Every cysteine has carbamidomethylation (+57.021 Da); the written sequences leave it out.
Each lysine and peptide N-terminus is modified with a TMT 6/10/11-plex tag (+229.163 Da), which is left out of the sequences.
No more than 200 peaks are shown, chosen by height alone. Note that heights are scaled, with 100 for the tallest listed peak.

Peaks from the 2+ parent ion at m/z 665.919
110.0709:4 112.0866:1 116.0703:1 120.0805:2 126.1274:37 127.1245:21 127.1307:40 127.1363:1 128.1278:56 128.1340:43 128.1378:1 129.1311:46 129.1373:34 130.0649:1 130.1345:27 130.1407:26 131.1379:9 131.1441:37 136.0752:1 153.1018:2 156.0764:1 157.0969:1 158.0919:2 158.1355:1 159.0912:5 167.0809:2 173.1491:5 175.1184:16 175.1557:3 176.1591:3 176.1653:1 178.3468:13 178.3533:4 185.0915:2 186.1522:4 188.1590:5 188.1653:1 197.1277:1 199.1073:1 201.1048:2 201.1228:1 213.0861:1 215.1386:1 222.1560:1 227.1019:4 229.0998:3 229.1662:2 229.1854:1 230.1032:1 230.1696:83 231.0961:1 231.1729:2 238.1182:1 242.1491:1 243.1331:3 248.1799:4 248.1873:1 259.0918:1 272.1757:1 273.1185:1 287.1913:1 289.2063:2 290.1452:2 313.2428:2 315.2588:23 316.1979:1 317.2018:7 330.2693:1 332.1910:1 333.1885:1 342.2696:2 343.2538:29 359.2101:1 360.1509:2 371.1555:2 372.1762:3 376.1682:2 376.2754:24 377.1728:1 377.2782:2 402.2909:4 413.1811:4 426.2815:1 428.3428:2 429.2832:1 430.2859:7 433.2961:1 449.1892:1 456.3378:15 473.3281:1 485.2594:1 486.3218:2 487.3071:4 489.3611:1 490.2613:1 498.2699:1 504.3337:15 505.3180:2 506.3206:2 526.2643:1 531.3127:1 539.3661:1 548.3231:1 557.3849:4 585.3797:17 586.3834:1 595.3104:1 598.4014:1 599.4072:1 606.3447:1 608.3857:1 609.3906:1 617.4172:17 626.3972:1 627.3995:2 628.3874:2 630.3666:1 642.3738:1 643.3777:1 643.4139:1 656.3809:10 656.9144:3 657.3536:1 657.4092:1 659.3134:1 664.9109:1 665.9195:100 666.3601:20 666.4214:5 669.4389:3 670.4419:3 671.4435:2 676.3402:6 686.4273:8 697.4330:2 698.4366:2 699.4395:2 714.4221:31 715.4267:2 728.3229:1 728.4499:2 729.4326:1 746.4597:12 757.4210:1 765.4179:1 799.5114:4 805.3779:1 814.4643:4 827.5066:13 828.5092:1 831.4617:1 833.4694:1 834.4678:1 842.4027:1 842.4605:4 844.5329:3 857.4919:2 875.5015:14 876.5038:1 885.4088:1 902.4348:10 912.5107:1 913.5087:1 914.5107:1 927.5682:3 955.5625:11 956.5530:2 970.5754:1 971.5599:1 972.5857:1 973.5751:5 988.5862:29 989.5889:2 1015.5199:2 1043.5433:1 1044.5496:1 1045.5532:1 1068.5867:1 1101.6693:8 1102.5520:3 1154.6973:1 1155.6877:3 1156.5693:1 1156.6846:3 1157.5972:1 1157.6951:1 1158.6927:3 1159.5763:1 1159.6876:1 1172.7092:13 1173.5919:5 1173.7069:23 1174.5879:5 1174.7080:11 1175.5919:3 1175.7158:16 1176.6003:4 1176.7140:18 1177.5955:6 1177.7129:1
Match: LLEELQK
Conf.: 25%
Runners-up: IIEEIQK, probability 25%; ILEELQK, probability 25%; LIEEIQK, probability 15%
Matched peaks, taking the likeliest candidate: 665.9195 [prec²⁺], 230.1696 [whole tag], 128.1278 [reporter ion], 129.1311 [reporter ion], 128.1340 [reporter ion], 127.1307 [reporter ion], 131.1441 [reporter ion], 126.1274 [reporter ion], 129.1373 [reporter ion], 714.4221 [b4], 343.2538 [b1], 988.5862 [y6], 130.1345 [reporter ion], 130.1407 [reporter ion], 376.2754 [y1], 315.2588 [a1], 127.1245 [reporter ion], 585.3797 [b3], 617.4172 [y3], 456.3378 [b2], 504.3337 [y2], 875.5015 [y5], 827.5066 [b5], 746.4597 [y4], 955.5625 [b6], 131.1379 [reporter ion], 686.4273 [a4], 666.4214 [prec²⁺ 13C], 799.5114 [a5], 557.3849 [a3], 487.3071 [y2-NH3], 372.1762 [internal LEE], 927.5682 [a6], 656.9144 [prec-H2O²⁺], 857.4919 [y5-H2O], 428.3428 [a2], 231.1729 [whole tag 13C], 728.4499 [y4-H2O], 989.5889 [y6 13C], 715.4267 [b4 13C], 377.2782 [y1 13C], 486.3218 [y2-H2O], 485.2594 [internal LEEL], 586.3834 [b3 13C], 971.5599 [y6-NH3], 970.5754 [y6-H2O], 128.1378 [reporter ion], 876.5038 [y5 13C], 729.4326 [y4-NH3], 828.5092 [b5 13C], 599.4072 [y3-H2O], 127.1363 [reporter ion]
Likely also present: SLPEWLSDR (2+, m/z 666.36): 175.1184 [y1], 290.1452 [y2], 430.2859 [b2], 490.2613 [y4], 656.3809 [b4], 676.3402 [y5], 805.3779 [y6], 842.4605 [b5], 902.4348 [y7], 1015.5199 [y8], 1157.5972 [b8]

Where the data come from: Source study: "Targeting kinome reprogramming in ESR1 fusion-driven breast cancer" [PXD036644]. Organisms in this study: Homo sapiens and Mus musculus. Sample conditions: material: patient-derived xenograft tumor; clinical group: ER-positive breast cancer; fraction: 04. Protease used: trypsin. Acquisition: HCD on LTQ Orbitrap.